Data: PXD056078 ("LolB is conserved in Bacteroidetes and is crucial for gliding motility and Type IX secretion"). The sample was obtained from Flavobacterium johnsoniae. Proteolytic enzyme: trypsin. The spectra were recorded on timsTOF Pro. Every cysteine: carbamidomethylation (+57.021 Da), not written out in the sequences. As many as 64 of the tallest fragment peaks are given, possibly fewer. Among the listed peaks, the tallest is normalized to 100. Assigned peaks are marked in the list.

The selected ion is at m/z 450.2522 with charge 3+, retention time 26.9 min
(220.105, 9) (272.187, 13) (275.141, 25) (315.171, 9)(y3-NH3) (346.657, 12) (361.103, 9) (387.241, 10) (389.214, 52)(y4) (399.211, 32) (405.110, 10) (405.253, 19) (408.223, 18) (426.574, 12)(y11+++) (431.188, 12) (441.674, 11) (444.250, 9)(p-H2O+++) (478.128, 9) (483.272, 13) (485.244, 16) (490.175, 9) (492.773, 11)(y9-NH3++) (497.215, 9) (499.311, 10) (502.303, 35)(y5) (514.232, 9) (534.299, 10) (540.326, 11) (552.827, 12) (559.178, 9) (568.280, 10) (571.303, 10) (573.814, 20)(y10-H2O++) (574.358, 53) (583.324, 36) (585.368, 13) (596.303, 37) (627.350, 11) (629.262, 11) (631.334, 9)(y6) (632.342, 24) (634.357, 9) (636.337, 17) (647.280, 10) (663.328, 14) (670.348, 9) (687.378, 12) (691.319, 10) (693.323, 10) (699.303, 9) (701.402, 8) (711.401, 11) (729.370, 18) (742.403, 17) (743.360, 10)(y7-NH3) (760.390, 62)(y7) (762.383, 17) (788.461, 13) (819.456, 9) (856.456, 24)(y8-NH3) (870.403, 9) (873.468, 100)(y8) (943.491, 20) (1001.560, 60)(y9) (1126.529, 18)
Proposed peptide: AIYKLEEIGQGK
Certainty: 0.99
Modifications: none
Monoisotopic mass: 1347.7398 Da
Mass error: -3.7 ppm
Share of listed intensity explained: 36%
Bond coverage: 7 of 11
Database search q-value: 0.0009
Organism: Flavobacterium johnsoniae